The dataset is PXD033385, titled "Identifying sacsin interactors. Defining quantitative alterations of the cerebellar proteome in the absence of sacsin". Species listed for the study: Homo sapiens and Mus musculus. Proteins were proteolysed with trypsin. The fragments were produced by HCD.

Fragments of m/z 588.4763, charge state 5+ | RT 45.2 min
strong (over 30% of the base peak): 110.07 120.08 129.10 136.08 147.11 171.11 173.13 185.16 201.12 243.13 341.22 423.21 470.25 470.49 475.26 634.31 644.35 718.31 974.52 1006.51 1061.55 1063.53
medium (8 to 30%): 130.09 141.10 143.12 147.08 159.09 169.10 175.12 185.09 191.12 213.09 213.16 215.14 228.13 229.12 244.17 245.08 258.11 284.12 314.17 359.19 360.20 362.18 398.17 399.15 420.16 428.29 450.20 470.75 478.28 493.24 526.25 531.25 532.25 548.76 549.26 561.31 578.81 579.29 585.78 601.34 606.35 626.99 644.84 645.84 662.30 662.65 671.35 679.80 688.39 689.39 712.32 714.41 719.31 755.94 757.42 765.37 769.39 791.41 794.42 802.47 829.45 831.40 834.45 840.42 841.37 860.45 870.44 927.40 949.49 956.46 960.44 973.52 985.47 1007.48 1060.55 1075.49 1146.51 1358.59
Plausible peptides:
1) LEAPDADELPRSDFDPGQDTYQHPPK, near certain, 99%
Modified residues: none; Share of listed intensity explained: 35%; Source protein: Aconitate hydratase, mitochondrial (Aco2, Q99KI0); Residues: 524-549; Order taken from the database: L1-E2, P4-D5, A6-D7, P10-D15, G17-Q18, Y21-Q22
Ion assignments:
F immonium: 120.08
internal PRSDFD: 718.31
y_3: 341.22
y_11 2+: 634.31
y_1-H2O: 129.10
H immonium: 110.07
b_2: 243.13
y_1: 147.11
Y immonium: 136.08
y_11 3+: 423.21
y_3 2+: 171.11
a_2: 215.14
y_17 3+: 662.30
y_8: 985.47
y_2: 244.17
b_5: 526.25
b_3: 314.17
y_1-NH3: 130.09
y_10 2+: 585.78
y_9-NH3 2+ iso1: 549.26
internal APD: 284.12
y_9-NH3 2+: 548.76
y_8 2+: 493.24
y_7: 870.44
internal PDAD: 399.15
b_8: 841.37
b_7: 712.32
y_6: 769.39
y_4: 478.28
internal DPGQ: 398.17